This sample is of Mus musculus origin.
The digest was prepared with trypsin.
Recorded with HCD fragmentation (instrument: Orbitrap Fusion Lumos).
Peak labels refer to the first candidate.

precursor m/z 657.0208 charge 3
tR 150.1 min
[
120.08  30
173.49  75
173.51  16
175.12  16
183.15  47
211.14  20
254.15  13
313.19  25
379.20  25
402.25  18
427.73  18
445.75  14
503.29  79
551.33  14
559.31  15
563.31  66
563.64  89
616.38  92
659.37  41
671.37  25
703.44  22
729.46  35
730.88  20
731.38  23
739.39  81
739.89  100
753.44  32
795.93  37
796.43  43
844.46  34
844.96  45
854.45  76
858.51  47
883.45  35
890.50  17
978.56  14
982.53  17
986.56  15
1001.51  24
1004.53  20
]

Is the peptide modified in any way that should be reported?
Yes, the peptide has cyclisation to pyroglutamate on the N-terminus and carbamidomethylation on C6.

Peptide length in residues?
18 residues.

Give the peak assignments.
175.12 y1
503.29 y5
616.38 y6
753.44 y7
890.50 y8
445.75 y8^2
1004.53 y9
559.31 y10^2
659.37 y12^2
739.39 y13^2
795.93 y14^2
844.46 y15^2
563.31 y15^3
379.20 b4
730.88 y13-17^2
254.15 a3
563.64 y15^3 13C
731.38 y13-17^2 13C
739.89 y13^2 13C
796.43 y14^2 13C
844.96 y15^2 13C

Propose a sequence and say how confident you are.
[Gln->pyro-Glu]-QGIPLC[Carbamidomethyl]SLINHHLSGLAR (99%)
Further peaks fit a co-eluting peptide: NSLKDLPDVQELITQVR (3+, m/z 656.70): y3 402.25, b6 671.37, y6 729.46, y7 858.51, b8 883.45, y8 986.56